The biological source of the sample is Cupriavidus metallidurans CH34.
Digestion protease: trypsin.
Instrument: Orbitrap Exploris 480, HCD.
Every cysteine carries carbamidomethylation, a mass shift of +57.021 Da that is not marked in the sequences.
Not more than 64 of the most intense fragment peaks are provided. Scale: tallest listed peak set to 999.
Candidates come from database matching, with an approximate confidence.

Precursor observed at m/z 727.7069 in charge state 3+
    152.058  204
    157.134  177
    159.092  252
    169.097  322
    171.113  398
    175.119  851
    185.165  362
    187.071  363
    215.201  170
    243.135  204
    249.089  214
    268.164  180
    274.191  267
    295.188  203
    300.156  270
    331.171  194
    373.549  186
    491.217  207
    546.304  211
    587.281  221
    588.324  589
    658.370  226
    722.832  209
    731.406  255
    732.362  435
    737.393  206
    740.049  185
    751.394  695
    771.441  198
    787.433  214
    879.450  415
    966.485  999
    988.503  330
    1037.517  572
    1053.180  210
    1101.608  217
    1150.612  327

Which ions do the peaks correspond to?
175.119 = y1, 274.191 = y2, 588.324 = y5, 751.394 = y6, 879.450 = y7, 966.485 = y8, 1037.517 = y9, 1150.612 = y10, 249.089 = b2, 491.217 = b4, 732.362 = b7, 171.113 = internal-VA, 187.071 = internal-GE, 243.135 = internal-EL, 300.156 = internal-LGE, 159.092 = immonium W

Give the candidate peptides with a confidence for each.
M[Oxidation]TELVAALGELASQYGAWVR
Confidence in the match: 99%

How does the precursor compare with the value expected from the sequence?
The calculated m/z is 727.7051, so the error is +2.4 ppm.